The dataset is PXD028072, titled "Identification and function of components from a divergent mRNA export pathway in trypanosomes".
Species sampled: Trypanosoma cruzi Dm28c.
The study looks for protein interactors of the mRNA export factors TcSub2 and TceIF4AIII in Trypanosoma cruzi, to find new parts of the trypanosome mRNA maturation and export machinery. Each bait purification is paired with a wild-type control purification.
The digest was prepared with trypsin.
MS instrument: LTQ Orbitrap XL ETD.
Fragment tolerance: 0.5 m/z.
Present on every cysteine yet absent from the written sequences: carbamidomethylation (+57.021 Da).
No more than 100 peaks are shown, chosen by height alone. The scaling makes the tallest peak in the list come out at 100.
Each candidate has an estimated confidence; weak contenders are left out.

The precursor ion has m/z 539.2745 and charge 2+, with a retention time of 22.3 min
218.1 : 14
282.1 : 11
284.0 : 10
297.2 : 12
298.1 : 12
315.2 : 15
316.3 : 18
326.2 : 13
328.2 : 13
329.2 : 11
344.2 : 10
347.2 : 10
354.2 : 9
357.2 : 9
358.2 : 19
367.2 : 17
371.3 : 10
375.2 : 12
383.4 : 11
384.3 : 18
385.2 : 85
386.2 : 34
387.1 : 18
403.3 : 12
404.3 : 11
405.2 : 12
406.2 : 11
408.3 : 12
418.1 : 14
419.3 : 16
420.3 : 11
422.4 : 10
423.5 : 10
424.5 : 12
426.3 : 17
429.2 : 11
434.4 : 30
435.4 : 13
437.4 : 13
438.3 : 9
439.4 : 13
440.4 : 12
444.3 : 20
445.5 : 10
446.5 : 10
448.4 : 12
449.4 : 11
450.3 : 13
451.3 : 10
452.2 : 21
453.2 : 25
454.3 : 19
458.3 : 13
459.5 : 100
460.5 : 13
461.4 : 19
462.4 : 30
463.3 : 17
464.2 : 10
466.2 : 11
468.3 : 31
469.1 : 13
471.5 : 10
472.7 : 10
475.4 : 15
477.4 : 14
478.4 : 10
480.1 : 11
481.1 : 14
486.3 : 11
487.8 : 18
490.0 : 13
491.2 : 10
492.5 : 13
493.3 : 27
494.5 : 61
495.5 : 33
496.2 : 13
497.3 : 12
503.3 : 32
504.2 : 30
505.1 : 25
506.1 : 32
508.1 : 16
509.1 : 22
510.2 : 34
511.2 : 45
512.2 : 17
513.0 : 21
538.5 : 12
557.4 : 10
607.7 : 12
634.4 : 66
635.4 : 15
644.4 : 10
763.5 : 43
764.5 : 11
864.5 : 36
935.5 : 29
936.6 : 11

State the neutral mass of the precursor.
The expression (m/z − 1.00728) × 2 evaluates to 1076.534 Da.

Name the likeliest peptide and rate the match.
* AAATELSSEAK 0.99

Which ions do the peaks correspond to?
297.2 -> b4-H2O | 315.2 -> b4 | 347.2 -> y3 | 426.3 -> b5-H2O | 434.4 -> y4 | 444.3 -> b5 | 468.3 -> y9++ | 557.4 -> b6 | 634.4 -> y6 | 635.4 -> y6 M+1 | 644.4 -> b7 | 763.5 -> y7 | 764.5 -> y7 M+1 | 864.5 -> y8 | 935.5 -> y9 | 936.6 -> y9 M+1

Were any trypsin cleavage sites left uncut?
The peptide contains none.